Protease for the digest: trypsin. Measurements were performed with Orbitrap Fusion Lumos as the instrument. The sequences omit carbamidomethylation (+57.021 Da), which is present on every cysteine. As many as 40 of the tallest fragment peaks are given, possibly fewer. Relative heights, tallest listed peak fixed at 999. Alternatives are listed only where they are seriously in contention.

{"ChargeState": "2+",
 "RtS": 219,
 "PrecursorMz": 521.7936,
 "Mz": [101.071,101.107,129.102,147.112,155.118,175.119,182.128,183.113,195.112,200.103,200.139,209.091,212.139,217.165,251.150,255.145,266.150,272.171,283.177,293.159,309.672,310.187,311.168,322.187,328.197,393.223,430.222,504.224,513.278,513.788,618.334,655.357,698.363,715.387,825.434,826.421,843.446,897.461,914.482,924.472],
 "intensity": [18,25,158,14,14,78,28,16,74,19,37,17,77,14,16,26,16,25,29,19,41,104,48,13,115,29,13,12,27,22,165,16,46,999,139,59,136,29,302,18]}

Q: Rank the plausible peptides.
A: KAQPPQAFR (near certain)

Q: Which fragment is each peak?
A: Q immonium at 101.07 | a1 at 101.11 | y1 at 175.12 | b2-H2O at 182.13 | b2-NH3 at 183.11 | internal PP at 195.11 | internal AQ at 200.10 | b2 at 200.14 | y5++ at 309.67 | b3-H2O at 310.19 | b3-NH3 at 311.17 | y2 at 322.19 | b3 at 328.20 | y3 at 393.22 | p-NH3++ at 513.28 | y5 at 618.33 | y6-NH3 at 698.36 | y6 at 715.39 | y7-NH3 at 826.42 | y7 at 843.45 | y8-NH3 at 897.46 | y8 at 914.48